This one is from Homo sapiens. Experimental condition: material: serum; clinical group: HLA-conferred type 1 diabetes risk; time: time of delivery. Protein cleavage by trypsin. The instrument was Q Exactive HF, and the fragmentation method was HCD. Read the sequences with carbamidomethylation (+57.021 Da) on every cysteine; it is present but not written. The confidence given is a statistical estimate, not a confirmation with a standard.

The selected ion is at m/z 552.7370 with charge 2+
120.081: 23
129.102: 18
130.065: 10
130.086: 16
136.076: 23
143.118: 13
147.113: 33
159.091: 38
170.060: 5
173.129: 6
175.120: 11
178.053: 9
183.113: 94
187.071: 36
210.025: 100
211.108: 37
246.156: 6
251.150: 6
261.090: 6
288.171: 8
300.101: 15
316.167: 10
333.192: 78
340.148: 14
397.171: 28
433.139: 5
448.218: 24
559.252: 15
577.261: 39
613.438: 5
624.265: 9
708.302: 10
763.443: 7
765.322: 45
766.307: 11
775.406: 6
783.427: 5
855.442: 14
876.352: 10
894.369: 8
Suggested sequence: [-17.0265]-QVEGMEDWK
Confidence: 0.99
Modifications: cyclisation to pyroglutamate on the N-terminus; Molecular formula: C48H69N11O17S; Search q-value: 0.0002; Precursor neutral mass: 1103.459 Da; Residues the ladder does not order: Q1-V2
Marked peaks:
120.081: 23 [unknown]
129.102: 18 [y1-H2O]
130.065: 10 [unknown]
130.086: 16 [y1-NH3]
136.076: 23 [unknown]
143.118: 13 [unknown]
147.113: 33 [y1]
159.091: 38 [imm. W]
170.060: 5 [unknown]
173.129: 6 [unknown]
175.120: 11 [unknown]
178.053: 9 [unknown]
183.113: 94 [a2]
187.071: 36 [int(EG)]
210.025: 100 [unknown]
211.108: 37 [b2]
246.156: 6 [unknown]
251.150: 6 [unknown]
261.090: 6 [int(ME)]
288.171: 8 [unknown]
300.101: 15 [unknown]
316.167: 10 [y2-NH3]
333.192: 78 [y2]
340.148: 14 [b3]
397.171: 28 [b4]
433.139: 5 [int(GMED)]
448.218: 24 [y3]
559.252: 15 [y4-H2O]
577.261: 39 [y4]
613.438: 5 [unknown]
624.265: 9 [unknown]
708.302: 10 [y5]
763.443: 7 [unknown]
765.322: 45 [y6]
766.307: 11 [unknown]
775.406: 6 [unknown]
783.427: 5 [unknown]
855.442: 14 [unknown]
876.352: 10 [y7-H2O]
894.369: 8 [y7]